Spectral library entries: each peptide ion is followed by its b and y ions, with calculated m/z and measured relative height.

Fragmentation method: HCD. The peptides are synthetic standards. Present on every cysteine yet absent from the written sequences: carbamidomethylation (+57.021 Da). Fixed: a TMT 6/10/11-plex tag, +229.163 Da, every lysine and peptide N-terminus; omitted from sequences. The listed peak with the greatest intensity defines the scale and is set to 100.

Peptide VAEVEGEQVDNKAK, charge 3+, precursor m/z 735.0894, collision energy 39
{"mz": 329.24, "i": 63.0} b1
{"mz": 376.28, "i": 34.0} y1
{"mz": 400.28, "i": 30.0} b2
{"mz": 402.79, "i": 10.0} y3²⁺
{"mz": 447.31, "i": 34.0} y2
{"mz": 459.81, "i": 100.0} y4²⁺
{"mz": 517.32, "i": 13.0} y5²⁺
{"mz": 529.32, "i": 71.0} b3
{"mz": 566.86, "i": 9.0} y6²⁺
{"mz": 628.39, "i": 30.0} b4
{"mz": 630.89, "i": 10.0} y7²⁺
{"mz": 695.41, "i": 3.0} y8²⁺
{"mz": 723.92, "i": 19.0} y9²⁺
{"mz": 757.43, "i": 30.0} b5
{"mz": 788.44, "i": 12.0} y10²⁺
{"mz": 804.57, "i": 5.0} y3
{"mz": 814.45, "i": 14.0} b6
{"mz": 837.97, "i": 10.0} y11²⁺
{"mz": 878.98, "i": 6.0} b12²⁺
{"mz": 902.50, "i": 5.0} y12²⁺
{"mz": 914.50, "i": 4.0} b13²⁺
{"mz": 918.61, "i": 15.0} y4
{"mz": 938.01, "i": 16.0} y13²⁺
{"mz": 943.49, "i": 18.0} b7
{"mz": 1033.64, "i": 10.0} y5
{"mz": 1071.55, "i": 13.0} b8
{"mz": 1132.71, "i": 4.0} y6
{"mz": 1170.62, "i": 3.0} b9
{"mz": 1260.77, "i": 1.0} y7
{"mz": 1285.65, "i": 9.0} b10
{"mz": 1575.87, "i": 2.0} y10

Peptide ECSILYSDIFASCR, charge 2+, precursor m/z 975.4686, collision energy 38
{"mz": 175.12, "i": 46.0} y1
{"mz": 335.15, "i": 12.0} y2
{"mz": 359.21, "i": 63.0} b1
{"mz": 422.18, "i": 16.0} y3
{"mz": 493.22, "i": 15.0} y4
{"mz": 519.24, "i": 34.0} b2
{"mz": 606.28, "i": 65.0} b3
{"mz": 640.29, "i": 16.0} y5
{"mz": 719.36, "i": 66.0} b4
{"mz": 753.37, "i": 100.0} y6
{"mz": 832.44, "i": 60.0} b5
{"mz": 868.40, "i": 8.0} y7
{"mz": 955.43, "i": 16.0} y8
{"mz": 995.51, "i": 16.0} b6
{"mz": 1082.54, "i": 4.0} b7
{"mz": 1118.49, "i": 19.0} y9
{"mz": 1197.57, "i": 48.0} b8
{"mz": 1231.58, "i": 19.0} y10
{"mz": 1310.65, "i": 8.0} b9
{"mz": 1344.66, "i": 6.0} y11
{"mz": 1431.69, "i": 6.0} y12
{"mz": 1457.72, "i": 3.0} b10
{"mz": 1528.76, "i": 2.0} b11
{"mz": 1591.72, "i": 8.0} y13
{"mz": 1775.82, "i": 2.0} b13

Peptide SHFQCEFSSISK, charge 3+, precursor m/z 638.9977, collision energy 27
{"mz": 288.70, "i": 2.0} y3²⁺
{"mz": 301.17, "i": 3.0} b3²⁺
{"mz": 317.20, "i": 1.0} b1
{"mz": 365.20, "i": 24.0} b4²⁺
{"mz": 376.28, "i": 21.0} y1
{"mz": 445.21, "i": 25.0} b5²⁺
{"mz": 454.26, "i": 13.0} b2
{"mz": 463.31, "i": 100.0} y2
{"mz": 509.73, "i": 98.0} b6²⁺
{"mz": 576.39, "i": 30.0} y3
{"mz": 583.27, "i": 48.0} b7²⁺
{"mz": 601.33, "i": 16.0} b3
{"mz": 626.78, "i": 23.0} b8²⁺
{"mz": 663.42, "i": 42.0} y4
{"mz": 670.30, "i": 9.0} b9²⁺
{"mz": 726.84, "i": 1.0} b10²⁺
{"mz": 729.39, "i": 17.0} b4
{"mz": 750.46, "i": 47.0} y5
{"mz": 770.36, "i": 2.0} b11²⁺
{"mz": 889.42, "i": 2.0} b5
{"mz": 897.52, "i": 17.0} y6
{"mz": 1018.46, "i": 6.0} b6
{"mz": 1026.57, "i": 4.0} y7
{"mz": 1165.53, "i": 2.0} b7
{"mz": 1186.60, "i": 4.0} y8

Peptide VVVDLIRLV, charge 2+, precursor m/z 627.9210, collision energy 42
{"mz": 231.17, "i": 24.0} y2
{"mz": 329.24, "i": 48.0} b1
{"mz": 387.27, "i": 7.0} y3
{"mz": 428.31, "i": 24.0} b2
{"mz": 512.84, "i": 21.0} b7²⁺
{"mz": 527.38, "i": 18.0} b3
{"mz": 613.44, "i": 63.0} y5
{"mz": 642.40, "i": 100.0} b4
{"mz": 728.47, "i": 5.0} y6
{"mz": 755.49, "i": 38.0} b5
{"mz": 827.53, "i": 16.0} y7
{"mz": 868.57, "i": 14.0} b6
{"mz": 926.60, "i": 19.0} y8

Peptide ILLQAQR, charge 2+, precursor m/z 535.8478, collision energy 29
{"mz": 175.12, "i": 83.0} y1
{"mz": 303.18, "i": 4.0} y2
{"mz": 343.25, "i": 59.0} b1
{"mz": 374.21, "i": 5.0} y3
{"mz": 456.34, "i": 43.0} b2
{"mz": 502.27, "i": 13.0} y4
{"mz": 569.42, "i": 54.0} b3
{"mz": 615.36, "i": 34.0} y5
{"mz": 697.48, "i": 67.0} b4
{"mz": 728.44, "i": 100.0} y6
{"mz": 768.52, "i": 52.0} b5
{"mz": 896.58, "i": 52.0} b6

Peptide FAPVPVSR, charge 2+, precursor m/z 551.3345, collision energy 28
{"mz": 175.12, "i": 58.0} y1
{"mz": 262.15, "i": 5.0} y2
{"mz": 377.24, "i": 60.0} b1
{"mz": 448.28, "i": 72.0} b2
{"mz": 458.27, "i": 13.0} y4
{"mz": 545.33, "i": 6.0} b3
{"mz": 644.40, "i": 100.0} b4
{"mz": 654.39, "i": 79.0} y6
{"mz": 725.43, "i": 55.0} y7
{"mz": 840.52, "i": 21.0} b6
{"mz": 927.55, "i": 24.0} b7

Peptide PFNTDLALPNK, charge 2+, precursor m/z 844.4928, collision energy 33
{"mz": 327.22, "i": 1.0} b1
{"mz": 376.28, "i": 25.0} y1
{"mz": 474.29, "i": 11.0} b2
{"mz": 490.32, "i": 4.0} y2
{"mz": 587.37, "i": 100.0} y3
{"mz": 689.38, "i": 4.0} b4
{"mz": 700.46, "i": 16.0} y4
{"mz": 771.49, "i": 8.0} y5
{"mz": 804.41, "i": 28.0} b5
{"mz": 884.58, "i": 12.0} y6
{"mz": 917.49, "i": 10.0} b6
{"mz": 988.53, "i": 22.0} b7
{"mz": 999.60, "i": 3.0} y7
{"mz": 1100.65, "i": 3.0} y8
{"mz": 1101.61, "i": 22.0} b8
{"mz": 1214.69, "i": 2.0} y9
{"mz": 1312.71, "i": 1.0} b10

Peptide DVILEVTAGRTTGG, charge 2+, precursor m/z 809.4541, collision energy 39
{"mz": 133.06, "i": 2.0} y2
{"mz": 234.11, "i": 4.0} y3
{"mz": 335.16, "i": 3.0} y4
{"mz": 345.20, "i": 100.0} b1
{"mz": 444.27, "i": 59.0} b2
{"mz": 548.28, "i": 6.0} y6
{"mz": 557.35, "i": 48.0} b3
{"mz": 619.32, "i": 6.0} y7
{"mz": 670.43, "i": 28.0} b4
{"mz": 692.90, "i": 1.0} b11²⁺
{"mz": 720.36, "i": 9.0} y8
{"mz": 743.43, "i": 1.0} b12²⁺
{"mz": 799.48, "i": 40.0} b5
{"mz": 819.43, "i": 20.0} y9
{"mz": 898.54, "i": 12.0} b6
{"mz": 948.47, "i": 13.0} y10
{"mz": 999.59, "i": 6.0} b7
{"mz": 1061.56, "i": 18.0} y11
{"mz": 1070.63, "i": 2.0} b8
{"mz": 1127.65, "i": 2.0} b9
{"mz": 1174.64, "i": 14.0} y12
{"mz": 1273.71, "i": 15.0} y13

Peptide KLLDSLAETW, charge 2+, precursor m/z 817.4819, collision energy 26
{"mz": 205.10, "i": 6.0} y1
{"mz": 306.14, "i": 14.0} y2
{"mz": 435.19, "i": 1.0} y3
{"mz": 506.22, "i": 1.0} y4
{"mz": 508.33, "i": 4.0} b5²⁺
{"mz": 564.87, "i": 17.0} b6²⁺
{"mz": 587.43, "i": 3.0} b1
{"mz": 600.39, "i": 26.0} b7²⁺
{"mz": 664.91, "i": 84.0} b8²⁺
{"mz": 700.51, "i": 2.0} b2
{"mz": 715.44, "i": 100.0} b9²⁺
{"mz": 813.60, "i": 3.0} b3
{"mz": 928.62, "i": 8.0} b4
{"mz": 1015.66, "i": 3.0} b5
{"mz": 1128.74, "i": 8.0} b6
{"mz": 1199.78, "i": 9.0} b7
{"mz": 1328.82, "i": 16.0} b8
{"mz": 1429.87, "i": 3.0} b9

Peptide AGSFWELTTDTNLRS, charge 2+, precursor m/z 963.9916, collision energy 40
{"mz": 262.15, "i": 9.0} y2
{"mz": 301.21, "i": 56.0} b1
{"mz": 358.23, "i": 27.0} b2
{"mz": 375.24, "i": 10.0} y3
{"mz": 445.26, "i": 50.0} b3
{"mz": 489.28, "i": 6.0} y4
{"mz": 590.33, "i": 100.0} y5
{"mz": 592.33, "i": 52.0} b4
{"mz": 705.35, "i": 8.0} y6
{"mz": 778.41, "i": 34.0} b5
{"mz": 806.40, "i": 7.0} y7
{"mz": 907.45, "i": 63.0} b6
{"mz": 1020.54, "i": 30.0} b7
{"mz": 1121.58, "i": 5.0} b8
{"mz": 1149.57, "i": 8.0} y10
{"mz": 1335.65, "i": 7.0} y11
{"mz": 1337.66, "i": 5.0} b10
{"mz": 1482.72, "i": 3.0} y12